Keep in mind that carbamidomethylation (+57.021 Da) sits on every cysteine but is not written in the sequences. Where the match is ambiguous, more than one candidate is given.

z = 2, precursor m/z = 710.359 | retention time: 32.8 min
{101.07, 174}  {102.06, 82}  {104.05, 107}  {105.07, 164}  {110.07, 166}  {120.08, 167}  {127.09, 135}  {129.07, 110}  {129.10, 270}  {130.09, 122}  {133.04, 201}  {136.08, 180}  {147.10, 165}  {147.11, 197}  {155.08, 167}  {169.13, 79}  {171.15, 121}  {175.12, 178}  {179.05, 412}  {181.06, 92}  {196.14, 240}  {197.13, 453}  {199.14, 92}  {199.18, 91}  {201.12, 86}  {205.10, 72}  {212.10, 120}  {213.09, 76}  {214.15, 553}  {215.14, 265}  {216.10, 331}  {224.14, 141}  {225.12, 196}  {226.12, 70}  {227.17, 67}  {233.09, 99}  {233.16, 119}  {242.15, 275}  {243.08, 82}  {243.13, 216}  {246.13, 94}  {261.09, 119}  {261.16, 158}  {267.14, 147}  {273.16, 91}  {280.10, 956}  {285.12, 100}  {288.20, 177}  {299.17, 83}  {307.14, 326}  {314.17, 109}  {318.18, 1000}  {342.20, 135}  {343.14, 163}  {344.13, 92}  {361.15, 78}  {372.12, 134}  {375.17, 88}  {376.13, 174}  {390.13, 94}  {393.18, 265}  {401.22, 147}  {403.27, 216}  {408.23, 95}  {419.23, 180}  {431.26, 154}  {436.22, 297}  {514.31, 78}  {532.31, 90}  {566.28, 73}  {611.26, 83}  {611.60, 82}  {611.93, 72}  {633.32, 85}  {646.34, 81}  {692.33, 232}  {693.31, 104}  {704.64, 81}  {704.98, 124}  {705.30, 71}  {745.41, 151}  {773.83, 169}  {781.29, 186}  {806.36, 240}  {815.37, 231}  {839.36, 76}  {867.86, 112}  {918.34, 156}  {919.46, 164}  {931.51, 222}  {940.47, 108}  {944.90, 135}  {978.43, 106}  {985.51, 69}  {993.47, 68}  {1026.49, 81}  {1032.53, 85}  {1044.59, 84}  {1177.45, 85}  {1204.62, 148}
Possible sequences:
1) SQCLSVVEEQLK, 0.90
Molecular formula: C59H102N16O22S | Calculated mass: 1418.7075 Da | Matched intensity: 14% | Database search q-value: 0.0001
Annotated peaks:
- b(2), 216.10
- y(1)-H2O, 129.10
- y(8), 931.51
- immonium C(cam), 133.04
- y(1), 147.11
- b(3), 376.13
- immonium Q, 101.07
- y(6), 745.41
- y(10), 1204.62
- y(1)-NH3, 130.09
- y(9), 1044.59
- immonium E, 102.06
- y(5), 646.34

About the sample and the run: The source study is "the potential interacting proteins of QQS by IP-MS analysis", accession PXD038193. Organism(s): Arabidopsis thaliana. Sample conditions: material: anthers; time: flower stage 12-15; genotype: QQS overexpression (35S:QQS-GFP); extract: anti-GFP immunoprecipitation. Protease used: trypsin. Mass spectrometer: LTQ. Fragmentation method: HCD.